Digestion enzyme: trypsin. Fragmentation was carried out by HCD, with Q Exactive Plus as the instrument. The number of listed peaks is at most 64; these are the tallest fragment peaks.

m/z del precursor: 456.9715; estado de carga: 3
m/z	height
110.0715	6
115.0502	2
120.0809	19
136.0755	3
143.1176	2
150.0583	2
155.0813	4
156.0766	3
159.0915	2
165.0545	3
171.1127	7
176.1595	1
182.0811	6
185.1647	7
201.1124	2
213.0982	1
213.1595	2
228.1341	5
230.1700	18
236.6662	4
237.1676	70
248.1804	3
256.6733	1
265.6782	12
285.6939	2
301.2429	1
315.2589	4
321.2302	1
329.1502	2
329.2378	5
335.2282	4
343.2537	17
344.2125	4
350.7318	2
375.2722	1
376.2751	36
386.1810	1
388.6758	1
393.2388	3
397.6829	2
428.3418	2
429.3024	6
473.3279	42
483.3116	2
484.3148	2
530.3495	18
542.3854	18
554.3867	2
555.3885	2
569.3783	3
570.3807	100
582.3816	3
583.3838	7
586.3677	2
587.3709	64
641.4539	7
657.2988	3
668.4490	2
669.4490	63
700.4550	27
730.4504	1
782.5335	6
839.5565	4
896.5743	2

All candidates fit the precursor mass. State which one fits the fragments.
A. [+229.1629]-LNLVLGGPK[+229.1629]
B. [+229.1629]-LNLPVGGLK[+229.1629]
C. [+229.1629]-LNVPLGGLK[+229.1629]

Selected: A, [+229.1629]-LNLVLGGPK[+229.1629]. Matched b and y fragment ions: 14 for A, 3 for B and 2 for C.

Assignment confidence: high, 99%
Assignments:
mz,ion
570.38,b3
237.17,y2 2+
587.37,y4
669.45,b4
473.33,y2
376.28,y1
700.46,y5
542.39,a3
230.17,tag ion
530.35,y3
343.25,b1
265.68,y3 2+
641.45,a4
171.11,internal LG
185.16,internal LV-CO
429.30,a2
782.53,b5
228.13,internal NL
155.08,internal GP
315.26,a1
839.56,b6
143.12,internal LG-CO
213.16,internal LV
896.57,b7
115.05,internal GG
350.73,y5 2+